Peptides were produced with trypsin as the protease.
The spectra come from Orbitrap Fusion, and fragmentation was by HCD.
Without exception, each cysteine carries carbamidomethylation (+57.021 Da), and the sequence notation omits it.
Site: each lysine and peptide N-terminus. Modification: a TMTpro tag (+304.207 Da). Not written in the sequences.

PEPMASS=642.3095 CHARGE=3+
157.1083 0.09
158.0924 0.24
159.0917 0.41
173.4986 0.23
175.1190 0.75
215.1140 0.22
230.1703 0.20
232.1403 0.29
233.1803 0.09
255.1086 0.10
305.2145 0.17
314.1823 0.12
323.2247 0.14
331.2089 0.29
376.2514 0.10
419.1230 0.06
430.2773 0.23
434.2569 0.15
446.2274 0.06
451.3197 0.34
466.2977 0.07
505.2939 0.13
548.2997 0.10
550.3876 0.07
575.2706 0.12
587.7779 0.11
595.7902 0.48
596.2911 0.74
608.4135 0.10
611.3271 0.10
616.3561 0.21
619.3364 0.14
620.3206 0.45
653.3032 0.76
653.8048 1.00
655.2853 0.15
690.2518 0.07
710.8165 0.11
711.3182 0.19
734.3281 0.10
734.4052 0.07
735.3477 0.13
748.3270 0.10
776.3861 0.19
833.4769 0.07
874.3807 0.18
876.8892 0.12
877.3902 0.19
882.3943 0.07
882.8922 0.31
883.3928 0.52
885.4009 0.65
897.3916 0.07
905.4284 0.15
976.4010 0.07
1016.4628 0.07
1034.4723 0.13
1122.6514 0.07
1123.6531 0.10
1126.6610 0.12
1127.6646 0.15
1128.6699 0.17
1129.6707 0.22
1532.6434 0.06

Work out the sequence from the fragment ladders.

From precursor m/z 642.3095 and charge 3+, the neutral mass comes to 1923.907 Da.

The y ladder begins at 19.018 (water plus a proton) and is read from the C-terminus:
y1 175.1190: +156.1012 = R
y2 232.1403: +57.0213 = G
y3 331.2089: +99.0686 = V
y4 430.2773: +99.0684 = V
y5 616.3561: +186.0788 = W
y6 776.3861: +160.0300 = C(+57.02)
y7 905.4284: +129.0423 = E
y8 1034.4723: +129.0439 = E
From the last y ion up to MH+: 890.44 = a gap that this step does not resolve

b series, reading in from the N-terminus, initial value a proton (1.007):
b1 376.2514: +375.2441 = A with the terminal +304.21
b2 505.2939: +129.0425 = E
b3 620.3206: +115.0267 = D
b4 735.3477: +115.0271 = D

Joining the ladders at b 735.3477 and y 1034.4723: 156.10 = R

The peptide assignment is AEDDREECWVVGR, for which the calculated mass is 1923.907 Da.

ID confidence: 99%
Peak assignments:
653.8048	y10²⁺ iso1
653.3032	y10²⁺
175.1190	y1
595.7902	y9²⁺
620.3206	b3
159.0917	immonium W
232.1403	y2
331.2089	y3
158.0924	y1-NH3
430.2773	y4
215.1140	y2-NH3
616.3561	y5
776.3861	y6
305.2145	cleaved tag
905.4284	y7
655.2853	b8²⁺
1034.4723	y8
735.3477	b4
505.2939	b2
314.1823	y3-NH3
575.2706	b7²⁺
710.8165	y11²⁺
748.3270	b9²⁺
376.2514	b1
157.1083	y1-H2O
1016.4628	y8-H2O
446.2274	b5²⁺
419.1230	internal EEC
1532.6434	y12-NH3